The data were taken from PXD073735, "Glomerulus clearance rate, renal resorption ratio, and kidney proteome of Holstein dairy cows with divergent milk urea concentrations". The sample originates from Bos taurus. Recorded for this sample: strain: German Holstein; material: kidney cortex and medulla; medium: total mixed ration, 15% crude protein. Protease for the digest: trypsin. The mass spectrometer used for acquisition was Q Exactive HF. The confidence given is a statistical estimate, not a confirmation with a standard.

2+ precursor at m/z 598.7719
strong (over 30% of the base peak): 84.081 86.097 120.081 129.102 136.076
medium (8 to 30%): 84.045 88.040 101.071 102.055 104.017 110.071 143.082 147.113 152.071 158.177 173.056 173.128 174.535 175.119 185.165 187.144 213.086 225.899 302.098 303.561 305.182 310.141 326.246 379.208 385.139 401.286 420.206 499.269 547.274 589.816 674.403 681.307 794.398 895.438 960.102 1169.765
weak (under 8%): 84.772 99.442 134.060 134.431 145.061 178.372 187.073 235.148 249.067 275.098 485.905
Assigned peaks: E-H2O immonium (84.045), K-NH3 immonium (84.081), L/I immonium (86.097), a1 (88.040), E immonium (102.055), y1-H2O (129.102), a2 (145.061), y1 (147.113), b2 (173.056), b3 (302.098), y2 (310.141), b4-H2O (385.139), y5 (681.307), y6 (794.398), y7 (895.438)
Assignment: DGETLEELM[+31.9898]K [probable]
Formula: C48H81N11O22S
Source protein: Plastin-3 (PLS3, A7E3Q8)
Location: 257-266
Protein's organism: Bos taurus
Order not fixed by the main ion series: D1-G2, E6-L8